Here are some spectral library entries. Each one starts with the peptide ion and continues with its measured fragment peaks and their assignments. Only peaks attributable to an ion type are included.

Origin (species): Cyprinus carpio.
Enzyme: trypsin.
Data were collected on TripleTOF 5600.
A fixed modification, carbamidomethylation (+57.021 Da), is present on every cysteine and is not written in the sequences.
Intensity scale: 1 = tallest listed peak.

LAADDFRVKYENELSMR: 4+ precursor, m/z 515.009
1) 115.088 : 0.16 int. AA-CO
2) 120.081 : 0.11 Imm-F
3) 136.074 : 0.21 Imm-Y
4) 143.081 : 0.09 int. AA
5) 157.135 : 0.23 a2
6) 185.126 : 0.12 b2
7) 293.114 : 0.10 int. YE
8) 306.160 : 0.16 y2
9) 376.166 : 0.07 y3-NH3
10) 393.191 : 0.59 y3
11) 489.252 : 0.09 y4-NH3
12) 506.273 : 1.00 y4
13) 524.602 : 0.30 y12(3+)
14) 531.340 : 0.25 int. FRVK
15) 562.944 : 0.14 y13(3+)
16) 601.290 : 0.11 y14(3+)
17) 617.309 : 0.16 y5-H2O
18) 624.974 : 0.98 y15(3+)
19) 635.323 : 0.37 y5
20) 749.360 : 0.66 y6
21) 777.408 : 0.09 y12-H2O(2+)
22) 777.884 : 0.12 y12-NH3(2+)
23) 786.409 : 0.32 y12(2+)
24) 843.917 : 0.27 y13(2+)
25) 878.409 : 0.36 y7
26) 892.916 : 0.08 y14-NH3(2+)
27) 901.430 : 0.38 y14(2+)
28) 928.440 : 0.09 y15-NH3(2+)
29) 936.948 : 0.14 y15(2+)
30) 1041.460 : 0.43 y8
31) 1268.620 : 0.09 y10
32) 1943.933 : 0.64 y16
Probability: 0.99

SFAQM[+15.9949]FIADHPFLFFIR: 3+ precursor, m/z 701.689
1) 110.071 : 0.06 Imm-H
2) 120.080 : 0.08 Imm-F
3) 175.118 : 0.02 y1
4) 200.102 : 0.05 int. AQ
5) 207.113 : 0.41 a2
6) 219.114 : 0.02 int. FA
7) 235.109 : 0.17 b2
8) 295.113 : 0.04 int. M[+15.9949]F
9) 324.129 : 0.10 int. ADH
10) 347.139 : 0.04 int. AQM[+15.9949]
11) 408.194 : 0.07 int. M[+15.9949]FI
12) 435.265 : 0.05 y3
13) 437.216 : 0.03 int. IADH
14) 470.276 : 0.05 y7(2+)
15) 538.810 : 0.04 y8(2+)
16) 582.340 : 0.09 y4
17) 596.327 : 0.03 y9(2+)
18) 631.840 : 0.09 y10(2+)
19) 688.375 : 0.11 y11(2+)
20) 695.428 : 0.12 y5
21) 761.925 : 0.07 y12(2+)
22) 835.438 : 0.12 y13(2+)
23) 842.488 : 0.13 y6
24) 890.954 : 0.05 y14-NH3(2+)
25) 902.979 : 0.06 y15-CH4SO(2+)
26) 922.514 : 0.04 y7-NH3
27) 934.982 : 0.10 y15(2+)
28) 939.543 : 1.00 y7
29) 1027.470 : 0.02 b9
30) 1076.610 : 0.49 y8
31) 1191.635 : 0.11 y9
32) 1262.674 : 0.36 y10
33) 1375.742 : 0.10 y11
34) 1522.815 : 0.07 y12
35) 1605.865 : 0.02 y13-CH4SO
Probability: 0.99

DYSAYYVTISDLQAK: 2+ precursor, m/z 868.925
1) 129.103 : 0.30 y1-H2O
2) 136.076 : 0.33 Imm-Y
3) 229.119 : 0.11 int. DL
4) 251.104 : 1.00 a2
5) 279.100 : 0.26 b2
6) 302.170 : 0.18 int. TIS
7) 322.141 : 0.35 int. YSA
8) 346.211 : 0.28 y3
9) 348.117 : 0.70 b3-H2O
10) 419.148 : 0.66 b4-H2O
11) 437.163 : 0.29 b4
12) 459.286 : 0.37 y4
13) 527.252 : 0.14 int. YYVT
14) 600.235 : 0.18 b5
15) 661.351 : 0.56 y6
16) 763.301 : 0.14 b6
17) 774.424 : 0.36 y7
18) 875.471 : 0.90 y8
19) 957.541 : 0.11 y9-NH3
20) 974.550 : 0.52 y9
21) 1137.624 : 0.56 y10
22) 1300.667 : 0.18 y11
23) 1458.735 : 0.08 y13
Probability: 0.99